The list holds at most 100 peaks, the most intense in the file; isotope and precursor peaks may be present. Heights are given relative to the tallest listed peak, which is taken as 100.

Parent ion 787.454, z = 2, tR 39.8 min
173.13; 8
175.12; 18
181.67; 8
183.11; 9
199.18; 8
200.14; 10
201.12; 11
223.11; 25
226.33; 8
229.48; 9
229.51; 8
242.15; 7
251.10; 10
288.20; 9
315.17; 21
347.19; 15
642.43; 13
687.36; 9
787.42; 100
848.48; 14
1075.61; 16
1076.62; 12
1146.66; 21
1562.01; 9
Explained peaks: 347.19 (y3 +AEK), 848.48 (y7), 1075.61 (y9 +NL), 1146.66 (y10 +A), 201.12 (b2 +LS), 315.17 (b3 +N), 183.11 (b2-H2O), 173.13 (a2), 242.15 (internal LQ)
Candidate peptides: {"LSNLANLQFLIAEK": 0.90}
Calculated mass: 1572.8875 Da
Matched intensity: 33%
Bonds covered: 6 of 13
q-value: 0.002
Precursor neutral mass: 1572.893 Da
Peptide ends: one end was not made by the enzyme
Residues whose order the peaks leave open: L1-S2, N6-L7, Q8-I11, A12-K14

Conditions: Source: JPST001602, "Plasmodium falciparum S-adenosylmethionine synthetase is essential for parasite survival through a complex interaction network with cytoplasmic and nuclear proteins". Sample details: organism: Plasmodium falciparum; strain: NF54; extract: streptavidin pull-down of biotinylated proteins; method: nanoLC-MS/MS Orbitrap Exploris 480 DDA positive mode. The proteins had been digested by trypsin. Fragmentation | HCD.